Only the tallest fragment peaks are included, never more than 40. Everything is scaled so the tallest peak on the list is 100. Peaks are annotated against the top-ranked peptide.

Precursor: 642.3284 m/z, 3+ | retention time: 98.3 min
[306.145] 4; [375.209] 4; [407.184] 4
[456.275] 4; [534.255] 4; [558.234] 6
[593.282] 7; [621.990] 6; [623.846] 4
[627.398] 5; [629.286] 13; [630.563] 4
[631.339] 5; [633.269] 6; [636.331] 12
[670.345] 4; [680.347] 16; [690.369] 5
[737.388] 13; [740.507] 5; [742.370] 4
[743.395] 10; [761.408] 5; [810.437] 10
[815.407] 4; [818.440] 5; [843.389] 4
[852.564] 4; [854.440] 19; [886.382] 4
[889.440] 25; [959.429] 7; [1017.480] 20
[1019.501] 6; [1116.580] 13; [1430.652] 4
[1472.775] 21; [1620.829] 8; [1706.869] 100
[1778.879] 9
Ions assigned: none made
Match: none found
Precursor neutral mass: 1923.963 Da

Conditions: The biological source of the sample is Homo sapiens. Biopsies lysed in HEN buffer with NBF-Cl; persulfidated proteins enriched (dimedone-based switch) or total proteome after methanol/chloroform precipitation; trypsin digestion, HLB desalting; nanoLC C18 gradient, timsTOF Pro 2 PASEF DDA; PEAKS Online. Experimental condition: material: esophageal biopsy. Protease: trypsin. Spectra from timsTOF Pro 2.